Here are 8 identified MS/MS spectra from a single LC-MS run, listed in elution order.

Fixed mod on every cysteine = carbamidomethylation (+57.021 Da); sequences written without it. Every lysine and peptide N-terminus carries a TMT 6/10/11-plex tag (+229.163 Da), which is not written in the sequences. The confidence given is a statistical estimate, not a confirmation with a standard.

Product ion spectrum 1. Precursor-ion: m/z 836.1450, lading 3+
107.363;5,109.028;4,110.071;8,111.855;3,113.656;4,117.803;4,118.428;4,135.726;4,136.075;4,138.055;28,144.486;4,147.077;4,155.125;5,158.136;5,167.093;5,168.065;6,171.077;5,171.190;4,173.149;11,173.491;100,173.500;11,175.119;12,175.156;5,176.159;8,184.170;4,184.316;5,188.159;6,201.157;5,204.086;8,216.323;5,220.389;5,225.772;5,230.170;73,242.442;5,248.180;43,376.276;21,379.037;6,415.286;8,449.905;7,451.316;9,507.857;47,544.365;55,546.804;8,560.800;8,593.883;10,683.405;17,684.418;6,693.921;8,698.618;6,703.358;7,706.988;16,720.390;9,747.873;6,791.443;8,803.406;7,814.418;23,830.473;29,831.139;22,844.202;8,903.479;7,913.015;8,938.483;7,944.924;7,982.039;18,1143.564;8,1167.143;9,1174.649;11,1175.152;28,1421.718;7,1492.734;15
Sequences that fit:
- ARPEPNPEAEGDLKPAK: highly likely, 90%
Fragment matches: [(230.17, "intact tag"), (544.37, "y3"), (507.86, "y5(2+)"), (830.47, "parent-NH3(3+)"), (376.28, "y1"), (982.04, "b14(2+)"), (683.41, "b4"), (1492.73, "b12"), (593.88, "y7(2+)"), (451.32, "y4(2+)"), (693.92, "y9(2+)"), (560.80, "b8(2+)"), (803.41, "b13(2+)")]

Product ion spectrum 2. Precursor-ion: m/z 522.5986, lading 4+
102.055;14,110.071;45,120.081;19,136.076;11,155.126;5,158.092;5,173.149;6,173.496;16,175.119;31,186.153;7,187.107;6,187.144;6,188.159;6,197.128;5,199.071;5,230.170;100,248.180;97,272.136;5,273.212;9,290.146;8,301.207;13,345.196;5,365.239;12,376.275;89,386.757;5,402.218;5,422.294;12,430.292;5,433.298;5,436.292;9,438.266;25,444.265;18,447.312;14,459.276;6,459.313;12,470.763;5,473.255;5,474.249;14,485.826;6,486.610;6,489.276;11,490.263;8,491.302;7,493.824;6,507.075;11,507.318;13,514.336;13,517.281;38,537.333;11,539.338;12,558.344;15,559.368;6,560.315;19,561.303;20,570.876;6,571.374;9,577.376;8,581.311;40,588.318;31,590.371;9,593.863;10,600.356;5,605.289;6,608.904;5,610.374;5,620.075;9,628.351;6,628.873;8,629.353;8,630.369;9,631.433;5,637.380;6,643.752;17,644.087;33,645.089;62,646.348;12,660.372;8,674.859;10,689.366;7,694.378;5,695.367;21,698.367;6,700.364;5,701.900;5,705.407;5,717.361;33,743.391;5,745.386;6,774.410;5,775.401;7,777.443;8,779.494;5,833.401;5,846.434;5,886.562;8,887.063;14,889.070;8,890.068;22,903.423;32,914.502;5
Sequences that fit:
- AKGGVVGIKVDK: highly likely, 90%
Fragment matches: [(230.17, "intact tag"), (376.28, "y1"), (514.34, "b7(2+)"), (301.21, "b1"), (273.21, "a1"), (436.29, "b5(2+)"), (590.37, "y3"), (571.37, "b11(3+)"), (491.30, "y2"), (485.83, "b6(2+)"), (559.37, "y6(2+)"), (570.88, "b8(2+)"), (386.76, "b4(2+)"), (608.90, "y7(2+)")]
Likely interfering peptide: ATDAEADVASLNR, charge 3, m/z 521.27; its peaks: y1 175.12, y4 489.28, b3 517.28, y5 560.32, b4 588.32, b5 717.36, y7 774.41, b7 903.42

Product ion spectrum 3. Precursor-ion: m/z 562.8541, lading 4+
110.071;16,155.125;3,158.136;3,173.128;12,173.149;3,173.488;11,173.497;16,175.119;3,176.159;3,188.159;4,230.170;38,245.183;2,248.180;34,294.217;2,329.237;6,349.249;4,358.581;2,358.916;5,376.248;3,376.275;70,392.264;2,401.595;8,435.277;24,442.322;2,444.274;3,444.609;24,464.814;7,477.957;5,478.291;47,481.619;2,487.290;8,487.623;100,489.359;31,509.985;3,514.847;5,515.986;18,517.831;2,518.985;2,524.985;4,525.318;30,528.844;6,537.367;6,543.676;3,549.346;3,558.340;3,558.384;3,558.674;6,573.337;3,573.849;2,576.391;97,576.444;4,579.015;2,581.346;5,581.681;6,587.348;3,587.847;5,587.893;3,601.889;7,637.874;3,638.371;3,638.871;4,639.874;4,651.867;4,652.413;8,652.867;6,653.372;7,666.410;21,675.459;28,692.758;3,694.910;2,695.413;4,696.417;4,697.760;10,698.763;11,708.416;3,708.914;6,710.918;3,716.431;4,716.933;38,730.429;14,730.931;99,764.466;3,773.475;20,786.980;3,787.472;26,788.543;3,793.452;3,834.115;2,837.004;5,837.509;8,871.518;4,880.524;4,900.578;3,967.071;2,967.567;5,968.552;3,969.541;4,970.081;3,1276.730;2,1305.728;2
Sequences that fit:
- KKEEEELVSLK: almost certain, 99%
Fragment matches: [(487.62, "b6(3+)"), (730.93, "b6(2+)"), (576.39, "y3"), (376.28, "y1"), (230.17, "intact tag"), (489.36, "y2"), (525.32, "b7(3+)"), (675.46, "y4"), (787.47, "b7(2+)"), (444.61, "b5(3+)"), (666.41, "b5(2+)"), (401.60, "b4(3+)"), (837.51, "b8(2+)+i"), (601.89, "b4(2+)"), (558.67, "b8(3+)+i"), (537.37, "b3(2+)"), (837.00, "b8(2+)"), (871.52, "b9-H2O(2+)"), (880.52, "b9(2+)"), (558.34, "b8(3+)"), (788.54, "y5"), (587.35, "b9(3+)"), (558.38, "y3-H2O"), (358.58, "b3(3+)"), (294.22, "b1(2+)"), (245.18, "y2(2+)")]

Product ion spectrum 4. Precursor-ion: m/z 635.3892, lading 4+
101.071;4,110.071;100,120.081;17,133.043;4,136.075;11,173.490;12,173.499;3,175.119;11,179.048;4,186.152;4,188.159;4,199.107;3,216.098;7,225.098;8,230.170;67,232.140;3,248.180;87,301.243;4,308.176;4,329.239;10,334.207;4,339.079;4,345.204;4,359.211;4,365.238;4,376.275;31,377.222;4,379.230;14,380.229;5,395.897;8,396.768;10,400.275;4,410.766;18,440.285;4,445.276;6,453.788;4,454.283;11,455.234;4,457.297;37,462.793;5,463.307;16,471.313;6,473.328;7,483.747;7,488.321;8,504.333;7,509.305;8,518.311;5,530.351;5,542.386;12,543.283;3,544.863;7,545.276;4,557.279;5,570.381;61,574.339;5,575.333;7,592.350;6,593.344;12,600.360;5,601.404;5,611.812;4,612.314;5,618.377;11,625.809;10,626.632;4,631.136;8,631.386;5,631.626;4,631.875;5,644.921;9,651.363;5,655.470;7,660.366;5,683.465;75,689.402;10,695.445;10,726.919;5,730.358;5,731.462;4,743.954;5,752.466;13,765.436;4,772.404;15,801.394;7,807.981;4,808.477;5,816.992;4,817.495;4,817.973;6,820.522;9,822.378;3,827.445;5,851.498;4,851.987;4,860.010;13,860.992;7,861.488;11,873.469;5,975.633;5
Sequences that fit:
- VQLLHSQNTSLINQKK: almost certain, 98%
Fragment matches: [(110.07, "immonium H"), (683.47, "b4"), (230.17, "intact tag"), (570.38, "b3"), (457.30, "b2"), (376.28, "y1"), (410.77, "b5(2+)"), (860.01, "y11(2+)"), (752.47, "y9(2+)"), (542.39, "a3"), (454.28, "b6(2+)"), (329.24, "b1"), (695.45, "y8(2+)"), (820.52, "b5"), (644.92, "y7(2+)"), (225.10, "internal-HS"), (488.32, "y4(2+)"), (509.31, "b7-H2O(2+)"), (631.14, "parent-NH3(4+)"), (216.10, "internal-SQ"), (655.47, "a4"), (544.86, "y5(2+)"), (575.33, "b8(2+)"), (445.28, "b6-H2O(2+)"), (743.95, "y9-NH3(2+)"), (975.63, "y4"), (631.39, "parent-NH3(4+)+i"), (660.37, "b10-H2O(2+)"), (601.40, "y6(2+)"), (808.48, "y10-NH3(2+)+i"), (518.31, "b7(2+)"), (301.24, "a1"), (807.98, "y10-NH3(2+)"), (851.50, "y11-NH3(2+)"), (101.07, "immonium Q")]

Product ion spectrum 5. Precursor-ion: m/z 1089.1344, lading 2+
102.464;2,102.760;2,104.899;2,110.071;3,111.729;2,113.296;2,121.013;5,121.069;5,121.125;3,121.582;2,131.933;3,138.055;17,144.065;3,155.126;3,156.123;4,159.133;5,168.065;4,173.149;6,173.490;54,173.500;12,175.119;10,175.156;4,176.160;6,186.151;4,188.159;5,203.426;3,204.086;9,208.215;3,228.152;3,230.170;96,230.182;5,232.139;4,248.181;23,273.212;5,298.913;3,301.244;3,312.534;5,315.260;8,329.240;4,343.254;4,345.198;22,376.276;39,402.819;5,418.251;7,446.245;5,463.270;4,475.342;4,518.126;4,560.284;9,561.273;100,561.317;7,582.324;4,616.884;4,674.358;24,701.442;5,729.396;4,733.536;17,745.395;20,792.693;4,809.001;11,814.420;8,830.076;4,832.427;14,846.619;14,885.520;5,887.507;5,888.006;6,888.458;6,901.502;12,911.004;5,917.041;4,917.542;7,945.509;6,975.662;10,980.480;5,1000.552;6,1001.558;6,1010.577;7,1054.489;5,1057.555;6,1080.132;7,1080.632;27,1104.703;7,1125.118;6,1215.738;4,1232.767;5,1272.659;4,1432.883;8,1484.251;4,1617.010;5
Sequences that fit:
- DTDIASLQEELKK: almost certain, 99%
Fragment matches: [(561.27, "b3"), (230.17, "intact tag"), (376.28, "y1"), (1080.63, "parent-NH3(2+)"), (674.36, "b4"), (345.20, "b1"), (745.40, "b5"), (733.54, "y2"), (832.43, "b6"), (846.62, "y3"), (901.50, "b12(2+)"), (809.00, "y10(2+)"), (975.66, "y4"), (1432.88, "y8"), (814.42, "b6-H2O"), (917.54, "y12(2+)+i"), (1104.70, "y5"), (418.25, "a2"), (1080.13, "parent-H2O(2+)"), (945.51, "b7"), (446.25, "b2"), (1232.77, "y6"), (1617.01, "y10"), (1215.74, "y6-NH3"), (917.04, "y12(2+)"), (616.88, "y6(2+)")]

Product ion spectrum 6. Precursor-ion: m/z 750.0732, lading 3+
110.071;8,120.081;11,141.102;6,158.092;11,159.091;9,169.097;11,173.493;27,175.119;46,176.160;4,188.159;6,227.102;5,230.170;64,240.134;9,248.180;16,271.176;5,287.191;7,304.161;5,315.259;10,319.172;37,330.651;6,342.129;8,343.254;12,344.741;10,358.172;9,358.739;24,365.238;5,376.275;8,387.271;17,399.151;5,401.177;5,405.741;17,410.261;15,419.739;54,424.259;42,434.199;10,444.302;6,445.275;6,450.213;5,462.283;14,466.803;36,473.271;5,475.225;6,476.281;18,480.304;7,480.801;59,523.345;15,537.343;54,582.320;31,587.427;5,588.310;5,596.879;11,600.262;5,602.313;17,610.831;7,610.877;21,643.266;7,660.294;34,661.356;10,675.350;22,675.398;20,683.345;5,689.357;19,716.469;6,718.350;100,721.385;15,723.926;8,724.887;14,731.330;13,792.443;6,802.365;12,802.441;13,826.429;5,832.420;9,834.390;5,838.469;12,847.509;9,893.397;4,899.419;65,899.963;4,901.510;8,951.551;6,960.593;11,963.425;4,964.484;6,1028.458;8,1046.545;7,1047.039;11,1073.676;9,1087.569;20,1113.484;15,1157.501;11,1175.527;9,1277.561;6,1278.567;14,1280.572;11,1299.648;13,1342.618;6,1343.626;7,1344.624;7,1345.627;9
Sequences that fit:
- KEMLLFEPAAPEDSGR: almost certain, 99%
Fragment matches: [(899.42, "y9"), (230.17, "intact tag"), (480.80, "b4(2+)"), (537.34, "b5(2+)"), (175.12, "y1"), (424.26, "b3(2+)"), (319.17, "y3"), (660.29, "y6"), (358.74, "b2(2+)"), (610.88, "b6(2+)"), (675.40, "b7(2+)"), (731.33, "y7"), (802.37, "y8"), (960.59, "b4"), (120.08, "immonium F"), (158.09, "y1-NH3"), (434.20, "y4"), (847.51, "b3"), (1073.68, "b5"), (1175.53, "y11"), (240.13, "internal-PAA"), (723.93, "b8(2+)"), (342.13, "internal-PED"), (1028.46, "y10"), (643.27, "y6-NH3"), (330.65, "y6(2+)"), (716.47, "b2"), (450.21, "y9(2+)"), (587.43, "b1")]

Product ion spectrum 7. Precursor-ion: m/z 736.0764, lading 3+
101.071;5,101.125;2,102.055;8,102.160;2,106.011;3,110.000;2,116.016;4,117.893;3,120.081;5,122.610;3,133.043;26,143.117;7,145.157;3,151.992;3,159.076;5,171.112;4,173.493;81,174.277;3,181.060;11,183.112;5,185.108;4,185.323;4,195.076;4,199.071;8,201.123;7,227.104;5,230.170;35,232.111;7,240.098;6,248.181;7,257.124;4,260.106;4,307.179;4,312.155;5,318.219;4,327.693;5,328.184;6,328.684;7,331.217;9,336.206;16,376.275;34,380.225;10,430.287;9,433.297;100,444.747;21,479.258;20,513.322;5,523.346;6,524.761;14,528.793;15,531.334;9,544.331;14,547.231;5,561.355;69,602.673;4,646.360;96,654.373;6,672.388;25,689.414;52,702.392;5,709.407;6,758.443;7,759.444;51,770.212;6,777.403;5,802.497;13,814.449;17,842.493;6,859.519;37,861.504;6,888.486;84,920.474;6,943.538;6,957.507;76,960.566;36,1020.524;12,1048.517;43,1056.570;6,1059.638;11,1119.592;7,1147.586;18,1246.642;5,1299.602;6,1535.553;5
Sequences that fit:
- TVTDLECVVTGLQQGK: almost certain, 99%
Fragment matches: [(433.30, "y2"), (646.36, "b4"), (888.49, "b6"), (561.36, "y3"), (689.41, "y4"), (759.44, "b5"), (1048.52, "b7"), (859.52, "y6"), (960.57, "y7"), (230.17, "intact tag"), (376.28, "y1"), (133.04, "immonium C(cam)"), (672.39, "y4-NH3"), (1147.59, "b8"), (544.33, "y3-NH3"), (802.50, "y5"), (1020.52, "a7"), (1059.64, "y8"), (531.33, "b3"), (331.22, "b1"), (430.29, "b2"), (102.06, "immonium E"), (232.11, "internal-CV-CO"), (201.12, "internal-VT"), (143.12, "internal-GL-CO"), (1119.59, "a8"), (842.49, "y6-NH3"), (943.54, "y7-NH3"), (183.11, "internal-VT-H2O"), (159.08, "internal-TG"), (101.07, "immonium Q"), (513.32, "b3-H2O"), (260.11, "internal-CV"), (171.11, "internal-GL"), (257.12, "internal-QQ")]

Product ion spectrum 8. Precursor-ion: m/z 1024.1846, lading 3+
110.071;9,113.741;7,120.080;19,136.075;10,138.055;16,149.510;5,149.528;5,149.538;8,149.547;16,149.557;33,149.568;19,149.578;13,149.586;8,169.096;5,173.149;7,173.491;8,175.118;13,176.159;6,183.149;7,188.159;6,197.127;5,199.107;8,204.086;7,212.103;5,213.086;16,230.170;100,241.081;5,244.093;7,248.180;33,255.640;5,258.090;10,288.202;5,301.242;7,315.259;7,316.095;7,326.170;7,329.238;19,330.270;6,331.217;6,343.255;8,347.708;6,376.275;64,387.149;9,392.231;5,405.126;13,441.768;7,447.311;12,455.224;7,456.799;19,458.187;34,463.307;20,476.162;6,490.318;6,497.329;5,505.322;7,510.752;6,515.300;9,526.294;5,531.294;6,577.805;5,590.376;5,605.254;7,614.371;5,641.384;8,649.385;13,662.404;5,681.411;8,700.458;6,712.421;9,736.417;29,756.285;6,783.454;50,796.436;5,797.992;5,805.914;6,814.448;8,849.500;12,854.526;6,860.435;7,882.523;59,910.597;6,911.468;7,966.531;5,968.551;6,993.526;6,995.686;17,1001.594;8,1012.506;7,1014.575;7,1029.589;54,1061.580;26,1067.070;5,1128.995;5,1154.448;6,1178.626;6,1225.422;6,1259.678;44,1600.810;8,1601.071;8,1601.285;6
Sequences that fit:
- VPAGSAAVFPCM(ox)ASGYPTPDISWSK: almost certain, 99%
Fragment matches: [(230.17, "intact tag"), (376.28, "y1"), (882.52, "b8"), (1029.59, "b9"), (783.45, "b7"), (1259.68, "y9"), (736.42, "y4"), (1061.58, "y7"), (463.31, "y2"), (329.24, "b1"), (120.08, "immonium F"), (405.13, "internal-PCM(ox)"), (649.39, "y3"), (849.50, "y5"), (136.08, "immonium Y"), (712.42, "b6"), (1001.59, "a9"), (641.38, "b5"), (301.24, "a1"), (455.22, "internal-PAGSAA"), (326.17, "internal-PDI"), (531.29, "y7(2+)"), (476.16, "internal-PCM(ox)A"), (854.53, "a8"), (497.33, "b3")]

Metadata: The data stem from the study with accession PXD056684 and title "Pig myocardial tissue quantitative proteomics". Sample species: Sus scrofa domesticus. Peptides were produced with trypsin as the protease. MS/MS on Orbitrap Fusion, fragmentation by HCD.